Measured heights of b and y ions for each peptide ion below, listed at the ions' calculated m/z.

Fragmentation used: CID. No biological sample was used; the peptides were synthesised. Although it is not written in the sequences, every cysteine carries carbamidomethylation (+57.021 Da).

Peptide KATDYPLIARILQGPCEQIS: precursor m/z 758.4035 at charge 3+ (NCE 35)
- mass:219.1339 RelativeIntensity:7 id:y2
- mass:290.1423 RelativeIntensity:2 id:b5^2+
- mass:301.1870 RelativeIntensity:1 id:b3
- mass:338.6687 RelativeIntensity:1 id:b6^2+
- mass:347.1925 RelativeIntensity:11 id:y3
- mass:395.2107 RelativeIntensity:1 id:b7^2+
- mass:416.2140 RelativeIntensity:7 id:b4
- mass:476.2351 RelativeIntensity:10 id:y4
- mass:487.2713 RelativeIntensity:5 id:b9^2+
- mass:565.3218 RelativeIntensity:47 id:b10^2+
- mass:579.2773 RelativeIntensity:13 id:b5
- mass:621.8639 RelativeIntensity:67 id:b11^2+
- mass:636.2657 RelativeIntensity:8 id:y5
- mass:676.3301 RelativeIntensity:18 id:b6
- mass:678.4059 RelativeIntensity:378 id:b12^2+
- mass:686.3561 RelativeIntensity:143 id:y12^2+
- mass:733.3185 RelativeIntensity:48 id:y6
- mass:742.4352 RelativeIntensity:1000 id:b13^2+
- mass:742.8981 RelativeIntensity:1000 id:y13^2+
- mass:770.9459 RelativeIntensity:91 id:b14^2+
- mass:790.3400 RelativeIntensity:235 id:y7
- mass:799.4402 RelativeIntensity:7 id:y14^2+
- mass:819.4723 RelativeIntensity:12 id:b15^2+
- mass:899.4876 RelativeIntensity:92 id:b16^2+
- mass:902.4982 RelativeIntensity:8 id:b8
- mass:918.3986 RelativeIntensity:69 id:y8
- mass:929.4982 RelativeIntensity:10 id:y16^2+
- mass:964.0089 RelativeIntensity:160 id:b17^2+
- mass:973.5353 RelativeIntensity:7 id:b9
- mass:1028.0382 RelativeIntensity:770 id:b18^2+
- mass:1031.4827 RelativeIntensity:20 id:y9
- mass:1037.5355 RelativeIntensity:8 id:y18^2+
- mass:1073.0541 RelativeIntensity:6 id:y19^2+
- mass:1084.5802 RelativeIntensity:14 id:b19^2+
- mass:1129.6365 RelativeIntensity:4 id:b10
- mass:1144.5667 RelativeIntensity:7 id:y10
- mass:1242.7205 RelativeIntensity:2 id:b11
- mass:1300.6678 RelativeIntensity:1 id:y11
- mass:1355.8046 RelativeIntensity:2 id:b12

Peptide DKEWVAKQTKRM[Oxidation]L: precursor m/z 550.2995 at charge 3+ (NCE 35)
- mass:187.0895 RelativeIntensity:10 id:b3^2+
- mass:218.1228 RelativeIntensity:1 id:y3^2+
- mass:244.1292 RelativeIntensity:56 id:b2
- mass:279.1373 RelativeIntensity:9 id:y2
- mass:280.1292 RelativeIntensity:5 id:b4^2+
- mass:282.1703 RelativeIntensity:3 id:y4^2+
- mass:329.6634 RelativeIntensity:7 id:b5^2+
- mass:365.1819 RelativeIntensity:7 id:b6^2+
- mass:373.1718 RelativeIntensity:95 id:b3
- mass:396.7234 RelativeIntensity:19 id:y6^2+
- mass:429.2294 RelativeIntensity:14 id:b7^2+
- mass:435.2384 RelativeIntensity:40 id:y3
- mass:460.7709 RelativeIntensity:35 id:y7^2+
- mass:496.2895 RelativeIntensity:142 id:y8^2+
- mass:559.2511 RelativeIntensity:19 id:b4
- mass:563.3334 RelativeIntensity:26 id:y4
- mass:607.8300 RelativeIntensity:63 id:b10^2+
- mass:638.8633 RelativeIntensity:646 id:y10^2+
- mass:658.3195 RelativeIntensity:35 id:b5
- mass:664.3810 RelativeIntensity:69 id:y5
- mass:685.8806 RelativeIntensity:24 id:b11^2+
- mass:703.3846 RelativeIntensity:1000 id:y11^2+
- mass:729.3566 RelativeIntensity:42 id:b6
- mass:759.3983 RelativeIntensity:23 id:b12^2+
- mass:767.4321 RelativeIntensity:4 id:y12^2+
- mass:792.4396 RelativeIntensity:54 id:y6
- mass:857.4516 RelativeIntensity:39 id:b7
- mass:920.5346 RelativeIntensity:12 id:y7
- mass:985.5101 RelativeIntensity:10 id:b8
- mass:991.5717 RelativeIntensity:9 id:y8
- mass:1086.5579 RelativeIntensity:1 id:b9
- mass:1090.6401 RelativeIntensity:2 id:y9
- mass:1214.6528 RelativeIntensity:1 id:b10
- mass:1276.7195 RelativeIntensity:1 id:y10

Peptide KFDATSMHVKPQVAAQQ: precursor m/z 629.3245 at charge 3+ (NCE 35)
- mass:196.1024 RelativeIntensity:1 id:b3^2+
- mass:275.1350 RelativeIntensity:20 id:y2
- mass:276.1707 RelativeIntensity:9 id:b2
- mass:282.1448 RelativeIntensity:1 id:b5^2+
- mass:346.1721 RelativeIntensity:18 id:y3
- mass:391.1811 RelativeIntensity:14 id:b7^2+
- mass:391.1976 RelativeIntensity:14 id:b3
- mass:417.2092 RelativeIntensity:14 id:y4
- mass:435.2456 RelativeIntensity:2 id:y8^2+
- mass:459.7105 RelativeIntensity:50 id:b8^2+
- mass:462.2347 RelativeIntensity:4 id:b4
- mass:484.7798 RelativeIntensity:5 id:y9^2+
- mass:509.2448 RelativeIntensity:43 id:b9^2+
- mass:516.2776 RelativeIntensity:10 id:y5
- mass:563.2824 RelativeIntensity:6 id:b5
- mass:573.2922 RelativeIntensity:69 id:b10^2+
- mass:618.8295 RelativeIntensity:39 id:y11^2+
- mass:644.3362 RelativeIntensity:2 id:y6
- mass:650.3144 RelativeIntensity:6 id:b6
- mass:662.3455 RelativeIntensity:2 id:y12^2+
- mass:685.8479 RelativeIntensity:32 id:b12^2+
- mass:712.8694 RelativeIntensity:3 id:y13^2+
- mass:735.3821 RelativeIntensity:104 id:b13^2+
- mass:741.3890 RelativeIntensity:48 id:y7
- mass:748.3879 RelativeIntensity:34 id:y14^2+
- mass:770.9007 RelativeIntensity:200 id:b14^2+
- mass:781.3549 RelativeIntensity:26 id:b7
- mass:806.4193 RelativeIntensity:446 id:b15^2+
- mass:869.4839 RelativeIntensity:33 id:y8
- mass:870.4485 RelativeIntensity:1000 id:b16^2+
- mass:879.4356 RelativeIntensity:265 id:y16^2+
- mass:918.4138 RelativeIntensity:14 id:b8
- mass:968.5524 RelativeIntensity:17 id:y9
- mass:1017.4822 RelativeIntensity:35 id:b9
- mass:1105.6113 RelativeIntensity:1 id:y10
- mass:1145.5771 RelativeIntensity:4 id:b10
- mass:1236.6517 RelativeIntensity:1 id:y11
- mass:1611.8312 RelativeIntensity:1 id:b15

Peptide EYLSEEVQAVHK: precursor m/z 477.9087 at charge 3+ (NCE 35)
- mass:147.1128 RelativeIntensity:3 id:y1
- mass:192.1237 RelativeIntensity:1 id:y3^2+
- mass:227.6423 RelativeIntensity:11 id:y4^2+
- mass:284.1717 RelativeIntensity:9 id:y2
- mass:291.6715 RelativeIntensity:10 id:y5^2+
- mass:293.1132 RelativeIntensity:9 id:b2
- mass:383.2401 RelativeIntensity:4 id:y3
- mass:405.7271 RelativeIntensity:144 id:y7^2+
- mass:406.1973 RelativeIntensity:82 id:b3
- mass:454.2773 RelativeIntensity:11 id:y4
- mass:470.2484 RelativeIntensity:204 id:y8^2+
- mass:493.2293 RelativeIntensity:1 id:b4
- mass:570.3064 RelativeIntensity:1000 id:y10^2+
- mass:582.3358 RelativeIntensity:8 id:y5
- mass:622.2719 RelativeIntensity:2 id:b5
- mass:643.3066 RelativeIntensity:7 id:b11^2+
- mass:651.8381 RelativeIntensity:5 id:y11^2+
- mass:681.4042 RelativeIntensity:6 id:y6
- mass:751.3145 RelativeIntensity:1 id:b6
- mass:810.4468 RelativeIntensity:7 id:y7
- mass:850.3829 RelativeIntensity:1 id:b7
- mass:978.4415 RelativeIntensity:1 id:b8
- mass:1026.5215 RelativeIntensity:1 id:y9
- mass:1049.4786 RelativeIntensity:1 id:b9

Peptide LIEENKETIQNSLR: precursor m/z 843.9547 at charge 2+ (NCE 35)
- mass:288.2030 RelativeIntensity:21 id:y2
- mass:356.2180 RelativeIntensity:51 id:b3
- mass:375.2350 RelativeIntensity:61 id:y3
- mass:428.7242 RelativeIntensity:7 id:b7^2+
- mass:479.2480 RelativeIntensity:1 id:b8^2+
- mass:485.2606 RelativeIntensity:58 id:b4
- mass:489.2780 RelativeIntensity:188 id:y4
- mass:544.8066 RelativeIntensity:33 id:y9^2+
- mass:599.3035 RelativeIntensity:102 id:b5
- mass:601.8280 RelativeIntensity:113 id:y10^2+
- mass:617.3365 RelativeIntensity:510 id:y5
- mass:656.8408 RelativeIntensity:2 id:b11^2+
- mass:666.3493 RelativeIntensity:165 id:y11^2+
- mass:700.3568 RelativeIntensity:5 id:b12^2+
- mass:727.3985 RelativeIntensity:80 id:b6
- mass:730.4206 RelativeIntensity:635 id:y6
- mass:730.8706 RelativeIntensity:635 id:y12^2+
- mass:787.4127 RelativeIntensity:161 id:y13^2+
- mass:831.4683 RelativeIntensity:634 id:y7
- mass:856.4411 RelativeIntensity:104 id:b7
- mass:957.4888 RelativeIntensity:101 id:b8
- mass:960.5109 RelativeIntensity:1000 id:y8
- mass:1070.5729 RelativeIntensity:147 id:b9
- mass:1088.6058 RelativeIntensity:349 id:y9
- mass:1198.6313 RelativeIntensity:57 id:b10
- mass:1202.6488 RelativeIntensity:347 id:y10
- mass:1312.6743 RelativeIntensity:41 id:b11
- mass:1331.6914 RelativeIntensity:105 id:y11
- mass:1399.7063 RelativeIntensity:13 id:b12
- mass:1460.7340 RelativeIntensity:126 id:y12
- mass:1512.7904 RelativeIntensity:34 id:b13
- mass:1573.8180 RelativeIntensity:1 id:y13

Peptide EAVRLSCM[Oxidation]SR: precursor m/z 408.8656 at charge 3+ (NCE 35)
- mass:175.1190 RelativeIntensity:43 id:y1
- mass:201.0870 RelativeIntensity:18 id:b2
- mass:205.0968 RelativeIntensity:13 id:y3^2+
- mass:262.1510 RelativeIntensity:179 id:y2
- mass:285.1122 RelativeIntensity:260 id:y4^2+
- mass:285.1739 RelativeIntensity:260 id:b5^2+
- mass:300.1554 RelativeIntensity:4 id:b3
- mass:328.6282 RelativeIntensity:183 id:y5^2+
- mass:328.6899 RelativeIntensity:183 id:b6^2+
- mass:385.1702 RelativeIntensity:121 id:y6^2+
- mass:408.7053 RelativeIntensity:1 id:b7^2+
- mass:409.1864 RelativeIntensity:45 id:y3
- mass:456.2565 RelativeIntensity:5 id:b4
- mass:463.2208 RelativeIntensity:317 id:y7^2+
- mass:482.2230 RelativeIntensity:45 id:b8^2+
- mass:512.7549 RelativeIntensity:113 id:y8^2+
- mass:569.2170 RelativeIntensity:1000 id:y4
- mass:569.3406 RelativeIntensity:1000 id:b5
- mass:656.2491 RelativeIntensity:245 id:y5
- mass:656.3726 RelativeIntensity:245 id:b6
- mass:769.3331 RelativeIntensity:22 id:y6
- mass:963.4387 RelativeIntensity:1 id:b8

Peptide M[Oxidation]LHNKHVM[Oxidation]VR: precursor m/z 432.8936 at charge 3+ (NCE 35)
- mass:175.1190 RelativeIntensity:60 id:y1
- mass:211.1150 RelativeIntensity:2 id:y3^2+
- mass:260.6492 RelativeIntensity:127 id:y4^2+
- mass:261.1267 RelativeIntensity:127 id:b2
- mass:274.1874 RelativeIntensity:22 id:y2
- mass:320.6654 RelativeIntensity:82 id:b5^2+
- mass:329.1787 RelativeIntensity:609 id:y5^2+
- mass:389.1949 RelativeIntensity:159 id:b6^2+
- mass:393.2262 RelativeIntensity:73 id:y6^2+
- mass:398.1856 RelativeIntensity:159 id:b3
- mass:421.2228 RelativeIntensity:635 id:y3
- mass:438.7291 RelativeIntensity:36 id:b7^2+
- mass:450.2476 RelativeIntensity:268 id:y7^2+
- mass:512.2286 RelativeIntensity:65 id:b4
- mass:512.2468 RelativeIntensity:65 id:b8^2+
- mass:518.7771 RelativeIntensity:1000 id:y8^2+
- mass:520.2912 RelativeIntensity:417 id:y4
- mass:561.7810 RelativeIntensity:67 id:b9^2+
- mass:575.3191 RelativeIntensity:86 id:y9^2+
- mass:640.3235 RelativeIntensity:268 id:b5
- mass:657.3501 RelativeIntensity:107 id:y5
- mass:777.3824 RelativeIntensity:8 id:b6
- mass:785.4451 RelativeIntensity:22 id:y6
- mass:876.4509 RelativeIntensity:6 id:b7
- mass:899.4880 RelativeIntensity:3 id:y7

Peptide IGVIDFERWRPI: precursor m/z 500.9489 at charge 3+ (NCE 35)
- mass:171.1128 RelativeIntensity:73 id:b2
- mass:229.1547 RelativeIntensity:6 id:y2
- mass:270.1812 RelativeIntensity:69 id:b3
- mass:286.1712 RelativeIntensity:3 id:y4^2+
- mass:364.2217 RelativeIntensity:19 id:y5^2+
- mass:383.2653 RelativeIntensity:13 id:b4
- mass:385.2558 RelativeIntensity:17 id:y3
- mass:428.7430 RelativeIntensity:11 id:y6^2+
- mass:465.7558 RelativeIntensity:4 id:b8^2+
- mass:558.7955 RelativeIntensity:2 id:b9^2+
- mass:559.7907 RelativeIntensity:222 id:y8^2+
- mass:571.3351 RelativeIntensity:8 id:y4
- mass:616.3328 RelativeIntensity:647 id:y9^2+
- mass:636.8460 RelativeIntensity:6 id:b10^2+
- mass:645.3607 RelativeIntensity:1 id:b6
- mass:665.8669 RelativeIntensity:549 id:y10^2+
- mass:685.3724 RelativeIntensity:9 id:b11^2+
- mass:694.3777 RelativeIntensity:1000 id:y11^2+
- mass:727.4362 RelativeIntensity:3 id:y5
- mass:774.4033 RelativeIntensity:1 id:b7
- mass:1003.5472 RelativeIntensity:1 id:y7
- mass:1118.5741 RelativeIntensity:1 id:y8